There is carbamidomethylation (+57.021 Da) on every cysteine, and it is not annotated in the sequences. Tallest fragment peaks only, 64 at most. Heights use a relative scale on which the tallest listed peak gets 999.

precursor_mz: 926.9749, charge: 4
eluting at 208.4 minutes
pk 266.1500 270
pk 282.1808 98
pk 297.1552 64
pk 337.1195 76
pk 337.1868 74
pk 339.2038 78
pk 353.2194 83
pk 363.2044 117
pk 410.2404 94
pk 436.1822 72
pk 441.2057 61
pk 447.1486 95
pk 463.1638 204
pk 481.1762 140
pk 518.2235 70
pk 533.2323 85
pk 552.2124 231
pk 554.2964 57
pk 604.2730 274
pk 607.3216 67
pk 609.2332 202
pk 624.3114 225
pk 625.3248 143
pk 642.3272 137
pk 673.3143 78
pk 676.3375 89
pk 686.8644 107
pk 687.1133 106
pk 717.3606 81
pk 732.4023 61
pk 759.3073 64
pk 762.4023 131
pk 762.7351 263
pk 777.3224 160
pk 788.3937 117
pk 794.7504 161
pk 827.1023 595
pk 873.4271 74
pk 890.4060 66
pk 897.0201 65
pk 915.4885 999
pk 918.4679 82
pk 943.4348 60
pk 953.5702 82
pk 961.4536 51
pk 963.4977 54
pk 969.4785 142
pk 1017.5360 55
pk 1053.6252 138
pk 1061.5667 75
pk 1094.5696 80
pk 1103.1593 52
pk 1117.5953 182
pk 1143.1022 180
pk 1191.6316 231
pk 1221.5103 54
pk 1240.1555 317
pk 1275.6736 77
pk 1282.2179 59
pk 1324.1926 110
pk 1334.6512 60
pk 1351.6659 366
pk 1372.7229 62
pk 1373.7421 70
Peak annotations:
y6 624.3114
y12++ 642.3272
y20++ 1094.5696
y21++ +P 1143.1022
y21+++ 762.4023
y22++ +P 1191.6316
y22+++ 794.7504
y23++ +P 1240.1555
y23+++ 827.1023
y24++ +A 1275.6736
y25++ +P 1324.1926
y26++ +P 1372.7229
y26+++ 915.4885
b2 +(+42.01)-MY 337.1195
b4 +SG 481.1762
b5 +A 552.2124
b6 +G 609.2332
b8 +PA 777.3224
b9 +L 890.4060
b10 +A 961.4536
b4-H2O 463.1638
b8-H2O 759.3073
b10-H2O 943.4348
internal-APP 266.1500
internal-PAL 282.1808
internal-AGPA 297.1552
internal-APPA 337.1868
internal-PIQ 339.2038
internal-PALA 353.2194
internal-PPAP 363.2044
internal-PDFGT 518.2235
y21+++ iso1 762.7351
Top hit: (+42.01)-MYSGAGPALAPPAPPPPIQGYAFKPPPRPDFGTSGR, probability 90%
Formula: C172H254N44O46S | Calculated monoisotopic mass: 3703.8610 Da | Bond coverage: 15 of 35 | Organism: Homo sapiens | Order not shown by the fragments: M1-Y2, S3-G4, P7-A8, P17-K24, P25-D30, F31-R36

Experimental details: Organism: Homo sapiens. Experimental condition: material: cell line; strain: OVCAR5. For digestion, trypsin was used. Fragmentation technique: HCD.